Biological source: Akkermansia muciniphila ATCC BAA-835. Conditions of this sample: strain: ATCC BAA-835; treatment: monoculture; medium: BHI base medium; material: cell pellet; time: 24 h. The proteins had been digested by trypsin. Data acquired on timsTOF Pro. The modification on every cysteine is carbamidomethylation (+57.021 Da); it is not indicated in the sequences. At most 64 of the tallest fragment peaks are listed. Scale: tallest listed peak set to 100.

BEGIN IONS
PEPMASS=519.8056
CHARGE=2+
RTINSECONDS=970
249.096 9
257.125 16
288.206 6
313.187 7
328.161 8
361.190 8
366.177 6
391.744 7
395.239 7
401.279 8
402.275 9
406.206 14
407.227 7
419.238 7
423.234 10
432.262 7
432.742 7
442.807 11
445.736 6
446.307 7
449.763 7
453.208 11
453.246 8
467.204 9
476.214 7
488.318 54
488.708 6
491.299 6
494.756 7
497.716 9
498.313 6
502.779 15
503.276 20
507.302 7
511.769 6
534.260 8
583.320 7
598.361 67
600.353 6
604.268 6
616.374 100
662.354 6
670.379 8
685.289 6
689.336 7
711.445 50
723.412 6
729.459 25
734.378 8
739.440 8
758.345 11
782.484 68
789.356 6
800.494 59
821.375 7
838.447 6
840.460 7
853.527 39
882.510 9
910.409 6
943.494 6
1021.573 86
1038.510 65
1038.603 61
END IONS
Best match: unknown
Neutral mass: 1037.597 Da